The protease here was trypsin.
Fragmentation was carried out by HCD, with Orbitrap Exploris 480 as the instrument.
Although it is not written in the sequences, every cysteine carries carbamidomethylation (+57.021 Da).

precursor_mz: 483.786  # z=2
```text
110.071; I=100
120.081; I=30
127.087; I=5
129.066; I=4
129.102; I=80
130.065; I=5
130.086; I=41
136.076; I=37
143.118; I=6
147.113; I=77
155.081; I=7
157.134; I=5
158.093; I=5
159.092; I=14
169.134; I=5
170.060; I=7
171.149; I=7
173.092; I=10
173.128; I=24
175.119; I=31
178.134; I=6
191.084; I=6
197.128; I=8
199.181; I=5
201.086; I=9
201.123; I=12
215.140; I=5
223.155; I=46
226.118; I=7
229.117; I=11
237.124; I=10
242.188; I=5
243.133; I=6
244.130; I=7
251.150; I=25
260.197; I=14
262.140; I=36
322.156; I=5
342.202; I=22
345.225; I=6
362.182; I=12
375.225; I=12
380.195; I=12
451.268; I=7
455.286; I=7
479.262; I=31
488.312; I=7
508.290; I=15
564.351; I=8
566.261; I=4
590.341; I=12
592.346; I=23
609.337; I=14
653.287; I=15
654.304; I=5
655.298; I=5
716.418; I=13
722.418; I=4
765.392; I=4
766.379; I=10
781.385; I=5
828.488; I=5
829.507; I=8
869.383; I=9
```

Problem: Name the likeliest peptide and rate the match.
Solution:
1) HIEVLIDK: 99%

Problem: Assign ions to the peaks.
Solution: immonium H 110.071; y_1-H2O 129.102; y_1-NH3 130.086; y_1 147.113; internal EV-CO 201.123; internal IE-CO 215.140; a_2 223.155; internal EV 229.117; internal IE 243.133; y_2-H2O 244.130; b_2 251.150; y_2 262.140; internal IEV 342.202; b_3-H2O 362.182; y_3 375.225; b_3 380.195; a_4 451.268; internal IEVL 455.286; b_4 479.262; y_4 488.312; a_5 564.351; b_5 592.346; y_6 716.418; y_7 829.507